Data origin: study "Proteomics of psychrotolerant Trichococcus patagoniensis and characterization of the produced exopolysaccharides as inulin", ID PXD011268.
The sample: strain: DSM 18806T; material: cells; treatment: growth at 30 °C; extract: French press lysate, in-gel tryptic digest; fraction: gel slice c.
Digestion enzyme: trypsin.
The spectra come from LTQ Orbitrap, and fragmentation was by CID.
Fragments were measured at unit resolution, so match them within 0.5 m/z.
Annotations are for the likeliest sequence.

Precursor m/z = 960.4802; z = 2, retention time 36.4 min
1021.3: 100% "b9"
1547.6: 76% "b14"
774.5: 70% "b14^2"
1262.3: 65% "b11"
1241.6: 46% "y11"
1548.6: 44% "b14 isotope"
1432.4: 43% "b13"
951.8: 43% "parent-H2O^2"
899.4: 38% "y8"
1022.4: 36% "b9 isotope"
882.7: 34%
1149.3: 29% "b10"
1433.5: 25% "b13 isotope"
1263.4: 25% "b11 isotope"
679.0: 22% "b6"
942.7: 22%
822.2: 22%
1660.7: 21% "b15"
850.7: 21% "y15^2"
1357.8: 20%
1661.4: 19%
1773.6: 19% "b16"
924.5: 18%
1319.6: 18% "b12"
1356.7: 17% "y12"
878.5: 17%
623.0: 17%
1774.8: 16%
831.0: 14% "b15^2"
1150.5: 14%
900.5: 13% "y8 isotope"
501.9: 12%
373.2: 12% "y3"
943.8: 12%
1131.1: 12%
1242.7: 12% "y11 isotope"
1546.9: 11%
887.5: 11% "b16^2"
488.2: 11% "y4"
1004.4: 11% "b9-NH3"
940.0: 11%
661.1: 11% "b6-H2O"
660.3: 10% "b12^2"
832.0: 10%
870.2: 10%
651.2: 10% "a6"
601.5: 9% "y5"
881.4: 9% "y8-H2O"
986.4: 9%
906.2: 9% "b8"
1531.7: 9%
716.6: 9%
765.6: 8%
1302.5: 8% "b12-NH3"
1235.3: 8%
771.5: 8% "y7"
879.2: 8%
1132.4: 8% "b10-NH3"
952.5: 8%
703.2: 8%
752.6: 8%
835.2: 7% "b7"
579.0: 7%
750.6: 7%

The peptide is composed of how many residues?
17 residues long.

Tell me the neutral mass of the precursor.
The value is 1918.946 Da, the product of (m/z − 1.00728) and 2.

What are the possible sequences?
YGNNDDRADQIGIDLLK, 0.99

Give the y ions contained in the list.
y3, y4, y5, y7, y8, y11, y12 and y15.

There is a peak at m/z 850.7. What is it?
The ion y15^2 gives the peak at m/z 850.7; it corresponds to the last 15 residues (NNDDRADQIGIDLLK), charge 2+.

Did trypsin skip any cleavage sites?
1, after R7.